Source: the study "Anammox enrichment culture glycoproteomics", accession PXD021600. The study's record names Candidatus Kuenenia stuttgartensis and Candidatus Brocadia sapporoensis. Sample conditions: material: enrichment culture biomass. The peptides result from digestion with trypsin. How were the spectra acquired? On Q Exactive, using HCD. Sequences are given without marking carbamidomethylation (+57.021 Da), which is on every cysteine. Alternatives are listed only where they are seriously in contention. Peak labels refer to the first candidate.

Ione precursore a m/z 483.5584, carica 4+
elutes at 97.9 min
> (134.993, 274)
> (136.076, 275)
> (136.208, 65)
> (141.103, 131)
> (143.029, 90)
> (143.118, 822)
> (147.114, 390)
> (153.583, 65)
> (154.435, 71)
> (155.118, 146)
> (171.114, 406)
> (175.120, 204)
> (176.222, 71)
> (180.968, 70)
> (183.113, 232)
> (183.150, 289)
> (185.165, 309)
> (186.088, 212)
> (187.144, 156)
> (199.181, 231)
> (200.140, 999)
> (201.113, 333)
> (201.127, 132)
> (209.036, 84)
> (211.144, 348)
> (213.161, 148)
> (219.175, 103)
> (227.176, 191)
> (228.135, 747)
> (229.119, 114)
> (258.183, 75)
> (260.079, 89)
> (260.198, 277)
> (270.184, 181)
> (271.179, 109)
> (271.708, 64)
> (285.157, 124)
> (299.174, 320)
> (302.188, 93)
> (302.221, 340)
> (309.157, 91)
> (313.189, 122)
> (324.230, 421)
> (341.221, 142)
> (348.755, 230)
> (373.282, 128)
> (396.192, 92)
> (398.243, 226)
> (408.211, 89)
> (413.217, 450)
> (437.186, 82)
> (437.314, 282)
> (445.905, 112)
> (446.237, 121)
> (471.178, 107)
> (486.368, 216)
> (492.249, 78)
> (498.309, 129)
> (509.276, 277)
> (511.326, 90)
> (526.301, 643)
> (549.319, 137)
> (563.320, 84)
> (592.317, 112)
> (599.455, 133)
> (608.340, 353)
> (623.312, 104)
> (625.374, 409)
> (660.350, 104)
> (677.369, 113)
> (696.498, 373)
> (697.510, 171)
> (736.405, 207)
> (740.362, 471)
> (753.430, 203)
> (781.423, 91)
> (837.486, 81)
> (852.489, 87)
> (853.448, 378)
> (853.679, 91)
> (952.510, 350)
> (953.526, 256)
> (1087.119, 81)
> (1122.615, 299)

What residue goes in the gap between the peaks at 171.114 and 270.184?
They sit 99.070 apart, and that matches valine (V) (residue mass 99.068).

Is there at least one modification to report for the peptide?
Negative.

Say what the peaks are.
147.114: y1
260.198: y2
373.282: y3
187.144: y3++
486.368: y4
599.455: y5
696.498: y6
348.755: y6++
171.114: b2
270.184: b3
1122.615: b10
143.118: a2

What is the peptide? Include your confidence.
AVVLLRPEEDIPLIIIK (prob. 99%)

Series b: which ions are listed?
b2, b3 and b10.

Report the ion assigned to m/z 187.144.
Identity of m/z 187.144: y3++ - the last 3 residues (IIK), charge 2+.